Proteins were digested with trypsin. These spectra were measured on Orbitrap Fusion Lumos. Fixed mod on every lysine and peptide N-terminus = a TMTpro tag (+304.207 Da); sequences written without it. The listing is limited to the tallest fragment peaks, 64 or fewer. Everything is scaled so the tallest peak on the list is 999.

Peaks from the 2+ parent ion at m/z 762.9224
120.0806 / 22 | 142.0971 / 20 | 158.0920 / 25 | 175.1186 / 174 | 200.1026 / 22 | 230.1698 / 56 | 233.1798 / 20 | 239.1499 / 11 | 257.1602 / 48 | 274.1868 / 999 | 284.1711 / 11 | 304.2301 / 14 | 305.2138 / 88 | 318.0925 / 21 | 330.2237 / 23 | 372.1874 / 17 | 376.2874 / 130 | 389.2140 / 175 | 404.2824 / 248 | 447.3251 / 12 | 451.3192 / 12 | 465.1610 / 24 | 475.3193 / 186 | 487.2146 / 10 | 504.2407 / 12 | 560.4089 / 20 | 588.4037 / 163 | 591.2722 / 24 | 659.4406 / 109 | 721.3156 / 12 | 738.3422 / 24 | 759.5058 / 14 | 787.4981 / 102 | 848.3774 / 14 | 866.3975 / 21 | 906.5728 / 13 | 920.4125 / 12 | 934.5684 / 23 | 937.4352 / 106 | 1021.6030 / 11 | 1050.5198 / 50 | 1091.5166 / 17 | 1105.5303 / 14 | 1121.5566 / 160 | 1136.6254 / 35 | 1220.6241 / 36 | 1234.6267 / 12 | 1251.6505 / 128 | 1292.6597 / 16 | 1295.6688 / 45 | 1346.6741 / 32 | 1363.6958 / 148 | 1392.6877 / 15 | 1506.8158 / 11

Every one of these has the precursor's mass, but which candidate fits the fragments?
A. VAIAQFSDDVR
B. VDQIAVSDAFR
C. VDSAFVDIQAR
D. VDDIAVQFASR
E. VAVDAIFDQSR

A, i.e. VAIAQFSDDVR.

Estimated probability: 99%
Peak identities:
y2	274.1868
b1	404.2824
b2	475.3193
y3	389.2140
y1	175.1186
b3	588.4037
y10	1121.5566
a1	376.2874
b9	1251.6505
b4	659.4406
y8	937.4352
b5	787.4981
cleaved tag	305.2138
y9	1050.5198
y2-NH3	257.1602
b8	1136.6254
y1-NH3	158.0920
internal-FSDD	465.1610
y6	738.3422
y5	591.2722
b6	934.5684
immonium F	120.0806
internal-AQ	200.1026
y7	866.3975
internal-SDD	318.0925
a3	560.4089
y3-NH3	372.1874
a5	759.5058
a6	906.5728
b9-NH3	1234.6267
y4	504.2407
y8-NH3	920.4125
y6-NH3	721.3156
a2	447.3251
b7	1021.6030
y4-NH3	487.2146